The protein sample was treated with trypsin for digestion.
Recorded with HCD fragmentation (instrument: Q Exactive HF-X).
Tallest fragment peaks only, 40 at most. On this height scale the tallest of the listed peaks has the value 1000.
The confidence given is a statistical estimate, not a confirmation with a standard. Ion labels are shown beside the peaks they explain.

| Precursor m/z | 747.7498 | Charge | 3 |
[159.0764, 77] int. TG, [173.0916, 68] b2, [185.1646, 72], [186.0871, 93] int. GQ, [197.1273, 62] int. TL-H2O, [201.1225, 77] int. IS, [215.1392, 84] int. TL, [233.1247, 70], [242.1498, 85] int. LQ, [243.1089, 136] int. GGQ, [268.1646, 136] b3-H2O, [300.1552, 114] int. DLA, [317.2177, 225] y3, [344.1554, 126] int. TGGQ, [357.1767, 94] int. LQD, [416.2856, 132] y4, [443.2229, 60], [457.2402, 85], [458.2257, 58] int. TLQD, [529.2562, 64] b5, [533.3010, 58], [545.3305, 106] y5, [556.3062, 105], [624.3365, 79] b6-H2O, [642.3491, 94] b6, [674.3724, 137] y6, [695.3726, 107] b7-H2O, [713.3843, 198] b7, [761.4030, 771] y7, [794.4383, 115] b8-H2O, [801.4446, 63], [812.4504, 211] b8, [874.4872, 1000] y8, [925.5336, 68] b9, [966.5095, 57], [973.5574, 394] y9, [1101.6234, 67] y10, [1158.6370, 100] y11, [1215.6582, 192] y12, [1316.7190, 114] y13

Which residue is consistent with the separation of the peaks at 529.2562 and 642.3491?
The spacing of 113.0929 matches leucine or isoleucine (L/I), whose residue mass is 113.0841.

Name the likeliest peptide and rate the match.
ATLQDLAVLTGGQVISEEVGLK (99%)

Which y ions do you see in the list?
y3, y4, y5, y6, y7, y8, y9, y10, y11, y12 and y13.

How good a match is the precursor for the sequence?
Error in ppm: +0.5 (calculated m/z 747.7494).

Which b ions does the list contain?
b2, b5, b6, b7, b8 and b9.

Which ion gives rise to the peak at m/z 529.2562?
That peak, m/z 529.2562, is b5: the first 5 residues (ATLQD), charge 1+.